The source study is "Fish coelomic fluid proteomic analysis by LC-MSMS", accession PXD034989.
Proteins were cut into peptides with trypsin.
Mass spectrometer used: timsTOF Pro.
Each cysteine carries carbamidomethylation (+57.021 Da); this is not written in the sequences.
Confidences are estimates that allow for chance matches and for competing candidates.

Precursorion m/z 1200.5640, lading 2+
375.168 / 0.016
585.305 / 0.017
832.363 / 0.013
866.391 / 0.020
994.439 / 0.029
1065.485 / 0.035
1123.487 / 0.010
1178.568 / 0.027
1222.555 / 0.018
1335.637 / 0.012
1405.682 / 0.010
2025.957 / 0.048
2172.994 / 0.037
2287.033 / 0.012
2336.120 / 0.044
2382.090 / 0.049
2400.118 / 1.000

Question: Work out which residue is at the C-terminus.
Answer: Lysine, i.e. K.

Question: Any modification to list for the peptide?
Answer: Yes. Modification(s): oxidation on M3.

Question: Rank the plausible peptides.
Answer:
1. INM[+15.9949]PLSCYQVLAQDCTTELK (confidence 99%)

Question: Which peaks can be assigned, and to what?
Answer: parent = 2400.118; y17 = 2025.957; y18 = 2172.994; y9 = 1065.485; y8 = 994.439; y10 = 1178.568; y7 = 866.391; b10 = 1222.555; b5 = 585.305; b3 = 375.168; b7 = 832.363; y19 = 2287.033; b11 = 1335.637; b9 = 1123.487; y12 = 1405.682

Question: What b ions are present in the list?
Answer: b3, b5, b7, b9, b10 and b11.

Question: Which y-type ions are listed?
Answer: y7, y8, y9, y10, y12, y17, y18 and y19.